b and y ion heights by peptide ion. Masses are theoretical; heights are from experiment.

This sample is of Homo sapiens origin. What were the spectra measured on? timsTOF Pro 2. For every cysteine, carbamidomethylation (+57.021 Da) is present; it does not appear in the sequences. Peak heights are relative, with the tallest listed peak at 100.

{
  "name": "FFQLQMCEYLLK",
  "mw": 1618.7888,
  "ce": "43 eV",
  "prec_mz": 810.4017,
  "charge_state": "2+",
  "ions": [[295.144,98,"b(2)"],[423.203,81,"b(3)"],[536.287,100,"b(4)"],[536.344,66,"y(4)"],[664.345,92,"b(5)"],[665.387,60,"y(5)"],[795.386,10,"b(6)"],[825.417,44,"y(6)"],[955.416,82,"b(7)"],[956.458,26,"y(7)"],[1084.459,75,"b(8)"],[1084.517,70,"y(8)"],[1197.601,33,"y(9)"],[1247.522,21,"b(9)"],[1325.659,49,"y(10)"]]
}

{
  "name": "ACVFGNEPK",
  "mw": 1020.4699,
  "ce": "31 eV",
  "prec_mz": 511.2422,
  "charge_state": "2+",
  "ions": [[232.075,84,"b(2)"],[244.166,48,"y(2)"],[331.143,58,"b(3)"],[487.251,49,"y(4)"],[544.273,76,"y(5)"],[649.276,64,"b(6)"],[691.341,100,"y(6)"],[790.409,89,"y(7)"],[950.440,14,"y(8)"]]
}

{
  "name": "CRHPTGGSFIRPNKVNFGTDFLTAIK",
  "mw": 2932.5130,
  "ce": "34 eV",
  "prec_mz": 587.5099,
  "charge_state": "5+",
  "ions": [[317.139,63,"b(2)"],[331.234,64,"y(3)"],[346.721,62,"y(6)++"],[432.282,100,"y(4)"],[454.198,41,"b(3)"],[545.366,52,"y(5)"],[557.267,93,"b(10)++"],[635.317,60,"b(11)++"],[652.298,70,"b(5)"],[692.434,42,"y(6)"],[709.320,73,"b(6)"],[740.865,70,"b(13)++"],[766.341,41,"b(7)"],[804.912,47,"b(14)++"],[807.461,55,"y(7)"],[853.373,51,"b(8)"],[908.509,32,"y(8)"],[965.530,62,"y(9)"],[1121.550,76,"b(20)++"],[1251.627,46,"b(22)++"]]
}